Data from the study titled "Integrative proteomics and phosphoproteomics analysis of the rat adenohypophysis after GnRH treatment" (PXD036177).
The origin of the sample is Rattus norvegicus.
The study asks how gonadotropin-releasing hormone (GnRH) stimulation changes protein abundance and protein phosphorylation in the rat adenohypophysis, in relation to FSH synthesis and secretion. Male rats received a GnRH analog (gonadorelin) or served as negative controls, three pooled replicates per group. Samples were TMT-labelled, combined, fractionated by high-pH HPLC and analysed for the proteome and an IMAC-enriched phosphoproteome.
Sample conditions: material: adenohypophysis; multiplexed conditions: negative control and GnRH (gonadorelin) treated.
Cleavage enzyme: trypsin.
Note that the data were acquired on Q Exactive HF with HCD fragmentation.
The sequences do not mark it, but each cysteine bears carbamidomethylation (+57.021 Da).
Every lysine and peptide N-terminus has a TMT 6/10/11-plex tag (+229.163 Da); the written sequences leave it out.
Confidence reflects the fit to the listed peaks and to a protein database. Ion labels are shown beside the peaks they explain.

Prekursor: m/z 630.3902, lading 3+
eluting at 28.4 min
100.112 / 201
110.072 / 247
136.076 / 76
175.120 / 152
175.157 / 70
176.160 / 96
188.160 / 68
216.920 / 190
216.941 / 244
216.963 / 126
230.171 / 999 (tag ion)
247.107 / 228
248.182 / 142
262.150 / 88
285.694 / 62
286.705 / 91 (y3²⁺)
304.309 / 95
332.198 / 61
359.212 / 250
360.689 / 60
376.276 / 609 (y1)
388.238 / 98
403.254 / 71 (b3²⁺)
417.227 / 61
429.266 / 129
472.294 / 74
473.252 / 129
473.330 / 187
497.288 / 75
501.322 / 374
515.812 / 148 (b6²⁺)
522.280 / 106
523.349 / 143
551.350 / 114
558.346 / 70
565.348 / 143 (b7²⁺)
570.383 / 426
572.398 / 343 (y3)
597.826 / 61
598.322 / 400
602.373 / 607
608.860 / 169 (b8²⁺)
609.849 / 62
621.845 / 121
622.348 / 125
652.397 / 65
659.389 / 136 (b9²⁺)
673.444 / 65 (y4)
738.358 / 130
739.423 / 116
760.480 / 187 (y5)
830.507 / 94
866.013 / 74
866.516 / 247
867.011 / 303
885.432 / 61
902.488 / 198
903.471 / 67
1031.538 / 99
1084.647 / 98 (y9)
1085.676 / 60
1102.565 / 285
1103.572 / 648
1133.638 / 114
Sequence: MSKPGAVSTPVK
How sure: 99%
Calculated monoisotopic mass: 1888.1424 Da
Share of listed intensity explained: 27%
Bonds covered: 6 of 11
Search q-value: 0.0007
Source protein: Tight junction protein ZO-1 (Tjp1, A0A0G2K2P5)
Residues: 346-357
Organism: Rattus norvegicus
Order not fixed by the main ion series: M1-K3, P4-A6, P10-V11